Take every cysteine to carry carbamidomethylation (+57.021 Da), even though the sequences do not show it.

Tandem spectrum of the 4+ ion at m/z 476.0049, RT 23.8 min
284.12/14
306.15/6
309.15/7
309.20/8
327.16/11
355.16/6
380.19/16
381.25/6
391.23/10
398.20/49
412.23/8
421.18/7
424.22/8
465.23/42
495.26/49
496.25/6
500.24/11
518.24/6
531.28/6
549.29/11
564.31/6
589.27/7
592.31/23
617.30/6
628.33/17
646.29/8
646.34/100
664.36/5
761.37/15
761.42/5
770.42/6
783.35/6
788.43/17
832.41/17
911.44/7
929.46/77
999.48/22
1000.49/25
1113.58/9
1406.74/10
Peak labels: 412.23 (y4) | 549.29 (y5) | 646.34 (y6) | 761.37 (y7) | 832.41 (y8) | 929.46 (y9) | 465.23 (y9^2+) | 1000.49 (y10) | 1113.58 (y11) | 1406.74 (y14) | 327.16 (b4) | 398.20 (b5) | 495.26 (b6) | 592.31 (b7) | 788.43 (b9) | 911.44 (y9-18) | 309.15 (b4-18) | 380.19 (b5-18) | 770.42 (b9-18) | 564.31 (a7) | 306.15 (PHA internal) | 355.16 (APAD internal) | 381.25 (PVLA internal) | 391.23 (PPPV internal) | 421.18 (ADPH internal) | 424.22 (PASAP internal) | 518.24 (PADPH internal) | 589.27 (PADPHA internal)
Ranking:
1. APASAPPPVLAPADPHAGHK 98%
Chemical formula: C86H133N25O24
Theoretical neutral mass: 1899.9955 Da
Precursor mass error: -2.6 ppm
Intensity explained: 83%
Bonds covered: 12 of 19
Organism: Caulobacter vibrioides
Observed mass: 1899.990 Da

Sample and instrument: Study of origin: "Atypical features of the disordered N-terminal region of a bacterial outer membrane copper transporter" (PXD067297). The sample analysed here came from Caulobacter vibrioides NA1000. The sample: strain: NA1000; medium: PYE. The protease used was trypsin. The experiment used timsTOF Pro as its mass spectrometer.